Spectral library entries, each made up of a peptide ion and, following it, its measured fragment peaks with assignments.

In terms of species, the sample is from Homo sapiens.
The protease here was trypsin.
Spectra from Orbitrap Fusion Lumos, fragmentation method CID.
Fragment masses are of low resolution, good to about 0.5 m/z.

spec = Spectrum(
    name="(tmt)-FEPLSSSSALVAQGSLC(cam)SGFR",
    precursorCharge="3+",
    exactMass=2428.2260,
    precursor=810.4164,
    peaks={322.22: (5, "y2+"), 376.35: 3, 379.27: (12, "y3+"), 380.29: (3, "y3+ isotope"), 437.03: 4, 466.33: (23, "y4+"), 467.34: (7, "y4+ isotope"), 480.40: 3, 506.35: (13, "b2+"), 507.35: (4, "b2+ isotope"), 515.08: 14, 517.22: 6, 523.79: 4, 524.42: 4, 533.24: 4, 542.40: 3, 559.61: 52, 568.59: (21, "b9++"), 591.56: 3, 616.44: 3, 617.40: 3, 625.17: (65, "b10++"), 626.33: (39, "y5+"), 627.33: (15, "y5+ isotope"), 645.52: 3, 656.59: 3, 660.80: 3, 665.69: 4, 674.77: (100, "b11++"), 701.61: 5, 710.28: (52, "b12++"), 716.49: (12, "b4+"), 717.57: 8, 739.43: (15, "y6+"), 740.45: (9, "y6+ isotope"), 743.44: 3, 768.49: 4, 773.58: 4, 774.49: 17, 779.08: 5, 780.05: 3, 785.43: 5, 786.68: 4, 788.84: 4, 792.84: 4, 793.77: (9, "b14-H2O++"), 794.56: 3, 798.83: 7, 801.70: 4, 802.80: (31, "b14++"), 803.74: 3, 826.45: (21, "y7+"), 827.45: (12, "y7+ isotope"), 837.36: 17, 845.93: 3, 846.59: 11, 865.49: (5, "y8-H2O+"), 866.46: 4, 883.49: (46, "y8+"), 884.52: (33, "y8+ isotope"), 890.50: (3, "b6+"), 891.52: 3, 893.97: 49, 902.93: (9, "b16++"), 937.38: 3, 973.88: 5, 977.59: (3, "b7+"), 981.17: 5, 982.50: 4, 983.11: 16, 993.49: (4, "y9-H2O+"), 994.48: (4, "y9-NH3+"), 995.53: (3, "y9-NH3+ isotope"), 1011.54: (18, "y9+"), 1012.52: 18, 1026.69: 11, 1045.93: 6, 1046.63: (3, "b8-H2O+"), 1047.52: 4, 1055.08: 5, 1064.63: (5, "b8+"), 1065.62: 7, 1066.63: 3, 1082.58: (20, "y10+"), 1083.58: (16, "y10+ isotope"), 1104.42: 3, 1111.88: 3, 1112.80: 3, 1128.70: 16, 1135.62: (8, "b9+"), 1136.63: (7, "b9+ isotope"), 1164.63: 3, 1181.70: (5, "y11+"), 1182.66: (4, "y11+ isotope"), 1248.69: (10, "b10+"), 1249.70: 10, 1347.82: (15, "b11+"), 1348.82: 17, 1418.87: (5, "b12+"), 1419.80: 6}
)
P(correct): 99%

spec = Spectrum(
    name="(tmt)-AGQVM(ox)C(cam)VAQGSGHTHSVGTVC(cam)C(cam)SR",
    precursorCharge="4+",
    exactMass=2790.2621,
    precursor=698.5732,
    peaks={293.39: 4, 343.32: 2, 366.87: 24, 369.34: 2, 375.44: 12, 392.47: 2, 401.39: 27, 437.04: 2, 438.14: 2, 446.73: 8, 447.35: 5, 450.99: 33, 482.54: 9, 486.40: (16, "b3+"), 487.32: (3, "b3+ isotope"), 496.51: (10, "b7++"), 531.97: (10, "b8++"), 557.45: 2, 571.76: 7, 577.45: 3, 582.31: (10, "y4+"), 583.40: (3, "y4+ isotope"), 584.39: 2, 585.47: (36, "b4+"), 586.46: (9, "b4+ isotope"), 589.80: 7, 595.32: 5, 601.29: (11, "y17+++"), 612.97: 7, 618.95: (12, "b16+++"), 624.67: 10, 628.36: 2, 634.25: 4, 639.72: 2, 642.12: 2, 642.78: 4, 645.99: 13, 652.00: (11, "b17+++"), 666.99: 3, 668.59: 3, 670.99: 7, 674.01: 2, 676.37: 4, 677.63: 3, 678.50: 16, 681.45: (8, "y5+"), 682.96: 55, 687.60: 7, 689.87: 6, 729.54: (5, "y13++"), 730.67: 3, 731.70: 4, 732.50: (21, "b5+"), 733.45: (6, "b5+ isotope"), 736.65: (11, "y20+++"), 737.44: 3, 763.72: 3, 764.60: 3, 769.72: 3, 773.16: (11, "y14++"), 782.50: (3, "y6+"), 783.53: 4, 792.47: 7, 793.09: 8, 801.68: (75, "y15++"), 802.55: 13, 839.44: (16, "y7+"), 840.42: (7, "y7+ isotope"), 841.40: 2, 847.85: 4, 848.53: 4, 856.88: 26, 857.56: 24, 865.69: (22, "y16++"), 866.43: 6, 874.62: 2, 875.61: 3, 883.35: 6, 884.21: (11, "b15++"), 891.94: (8, "y17-H2O++"), 892.57: (27, "b6+"), 893.54: (6, "b6+ isotope"), 900.95: (46, "y17++"), 901.58: 100, 938.56: (4, "y8+"), 939.54: (2, "y8+ isotope"), 942.01: 4, 950.78: (16, "y18++"), 951.66: 4, 991.63: (8, "b7+"), 992.58: (3, "b7+ isotope"), 1021.82: 4, 1022.66: 3, 1025.54: (3, "y9+"), 1026.51: 3, 1030.81: (21, "y19++"), 1031.49: 8, 1062.63: (4, "b8+"), 1063.70: (3, "b8+ isotope"), 1104.37: 3}
)
P(correct): 99%

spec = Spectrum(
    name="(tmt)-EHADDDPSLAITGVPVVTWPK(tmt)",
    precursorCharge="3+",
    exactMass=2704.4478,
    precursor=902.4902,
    peaks={376.34: (2, "y1+"), 442.35: 2, 473.36: (23, "y2+"), 474.31: (5, "y2+ isotope"), 528.55: (17, "y7++"), 529.39: 1, 565.29: 4, 573.57: 1, 574.29: 2, 578.12: 1, 583.36: 1, 596.35: 2, 605.49: (2, "b9++"), 623.63: 8, 636.42: 2, 637.58: 1, 641.07: (16, "b10++"), 659.48: (9, "y3+"), 660.43: (4, "y3+ isotope"), 673.89: 3, 674.55: 6, 683.50: 2, 688.69: 3, 697.66: (18, "b11++"), 708.66: 2, 737.28: 2, 738.79: 4, 739.45: 5, 747.77: 7, 748.41: 6, 749.68: 3, 750.34: 3, 750.97: 1, 754.64: 2, 759.05: 4, 760.47: (10, "y4+"), 761.53: (4, "y4+ isotope"), 765.35: 2, 766.52: 2, 767.77: 37, 768.76: 1, 776.72: (36, "b13++"), 807.99: 2, 812.32: 25, 816.78: 1, 826.30: (100, "b14++"), 827.33: 3, 840.86: 12, 859.58: (4, "y5+"), 860.63: (3, "y5+ isotope"), 869.31: 2, 874.52: (3, "b15++"), 875.84: 3, 878.54: 2, 881.51: 4, 882.32: 2, 884.83: 2, 890.95: 2, 912.40: (3, "b6+"), 913.39: (1, "b6+ isotope"), 924.43: 3, 929.89: 1, 951.45: 3, 952.48: 2, 971.47: 1, 973.87: (12, "b17++"), 1008.54: 9, 1009.50: 6, 1015.47: 5, 1024.42: (12, "b18++"), 1035.98: 2, 1048.58: 2, 1054.83: 2, 1055.70: (61, "y7+"), 1056.70: (50, "y7+ isotope"), 1057.75: 4, 1086.48: 3, 1095.53: 2, 1103.54: 3, 1108.61: 24, 1109.38: 3, 1116.99: 3, 1117.70: 21, 1146.59: 1, 1147.80: 2, 1154.88: (2, "y8+"), 1155.70: 2, 1171.55: 2, 1172.47: 2, 1201.97: 3, 1209.57: 1, 1211.72: (3, "y9+"), 1212.83: 4, 1246.60: 3, 1273.65: 1, 1281.60: 2, 1312.82: (2, "y10+"), 1313.84: 2, 1650.87: (6, "b14+"), 1651.85: 10}
)
P(correct): 99%

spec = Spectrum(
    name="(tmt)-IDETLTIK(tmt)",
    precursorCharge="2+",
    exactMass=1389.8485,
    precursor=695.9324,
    peaks={230.18: 14, 315.24: (6, "a1+"), 329.28: 6, 343.24: (8, "b1+"), 376.31: (26, "y1+"), 458.32: (33, "b2+"), 476.41: 3, 485.18: 5, 489.37: (11, "y2+"), 490.30: (4, "y2+ isotope"), 491.37: 4, 526.20: 3, 527.01: 5, 530.34: 3, 546.19: 4, 547.21: 3, 559.37: (5, "a3+"), 567.82: 6, 581.83: 3, 582.97: 4, 584.16: 3, 587.37: (15, "b3+"), 590.45: (16, "y3+"), 604.48: 5, 616.75: 3, 617.49: 4, 619.37: 4, 624.58: 4, 626.30: 9, 631.75: 3, 634.36: 5, 635.54: 5, 637.43: 5, 641.48: 7, 643.54: 4, 644.49: 7, 655.83: 9, 658.74: 3, 659.62: 5, 660.71: 5, 664.05: 9, 665.42: 100, 666.23: 7, 671.25: 9, 672.50: 4, 673.85: 18, 674.74: 17, 676.03: 5, 678.15: 22, 679.44: 42, 680.30: 5, 681.08: 4, 684.28: 15, 687.06: (48, "precursor-H2O++"), 688.36: (6, "b4+"), 703.56: (6, "y4+"), 727.42: 4, 728.29: 5, 729.57: 6, 730.53: 4, 732.54: 4, 733.58: 4, 742.35: 3, 747.49: 8, 748.43: 13, 757.42: 3, 766.00: 6, 770.50: 3, 771.42: 3, 783.21: 3, 801.50: (12, "b5+"), 802.61: (3, "b5+ isotope"), 804.65: (18, "y5+"), 821.75: 3, 843.34: 3, 844.49: 3, 858.49: 4, 862.61: 3, 884.52: (9, "b6-H2O+"), 901.42: 5, 902.58: (14, "b6+"), 903.60: (4, "b6+ isotope"), 915.58: (7, "y6-H2O+"), 933.64: (31, "y6+"), 973.77: 3, 997.64: (9, "b7-H2O+"), 1001.61: 4, 1015.65: (10, "b7+"), 1048.68: (21, "y7+"), 1061.64: 3, 1062.67: 13, 1161.76: 10, 1201.79: 6, 1217.76: 4, 1218.76: 23, 1232.78: 21, 1233.78: 18, 1234.74: 8, 1235.80: 9, 1236.82: 12}
)
P(correct): 99%

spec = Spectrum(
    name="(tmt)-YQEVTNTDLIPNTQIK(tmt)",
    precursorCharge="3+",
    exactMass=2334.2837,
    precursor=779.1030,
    peaks={313.18: 2, 376.32: (12, "y1+"), 377.32: (3, "y1+ isotope"), 423.27: 2, 432.13: 1, 433.30: 1, 441.24: 4, 442.32: 2, 456.60: 16, 465.53: (67, "y6++"), 473.83: 1, 482.88: 2, 489.41: (16, "y2+"), 490.43: (3, "y2+ isotope"), 497.99: 3, 501.89: 3, 520.39: 1, 522.10: 7, 529.35: 1, 530.44: 2, 533.54: 4, 545.22: 1, 554.43: 3, 558.40: 2, 559.14: 1, 578.68: 2, 582.13: 7, 582.92: 2, 591.11: (32, "b8++"), 591.94: 2, 617.49: (5, "y3+"), 618.41: (2, "y3+ isotope"), 633.71: 2, 638.64: 7, 639.34: 2, 644.14: 1, 647.68: (96, "b9++"), 658.31: 1, 659.37: 2, 660.40: 2, 671.71: 2, 681.26: 1, 690.52: 2, 695.16: 6, 696.08: 15, 704.28: (100, "b10++"), 718.46: (5, "y4+"), 719.68: 5, 743.67: 1, 745.07: 1, 747.49: 2, 749.45: (6, "b4+"), 750.44: (4, "b4+ isotope"), 752.64: (2, "b11++"), 753.56: 1, 755.39: 2, 761.62: 4, 763.99: 1, 764.98: 2, 767.67: 2, 770.46: 2, 772.40: 2, 832.61: 2, 850.59: 2, 851.53: 2, 859.83: 2, 860.53: 3, 883.57: 2, 911.62: (5, "y6-H2O+"), 912.54: (7, "y6-NH3+"), 913.65: (2, "y6-NH3+ isotope"), 915.32: 2, 924.24: 2, 928.68: 2, 929.65: (87, "y6+"), 930.64: (65, "y6+ isotope"), 931.66: 5, 964.66: (2, "b6+"), 965.63: (1, "b6+ isotope"), 971.99: 3, 980.41: 3, 981.16: 17, 994.78: 2, 995.55: 2, 1030.65: 3, 1042.63: (2, "y7+"), 1043.59: 7, 1089.94: 2, 1091.04: 2, 1115.60: 1, 1116.90: 1, 1180.70: (6, "b8+"), 1181.66: 7, 1182.58: 1, 1221.71: 2, 1293.66: (7, "b9+"), 1294.72: 9, 1406.78: (22, "b10+"), 1407.81: 38, 1408.90: 3}
)
P(correct): 99%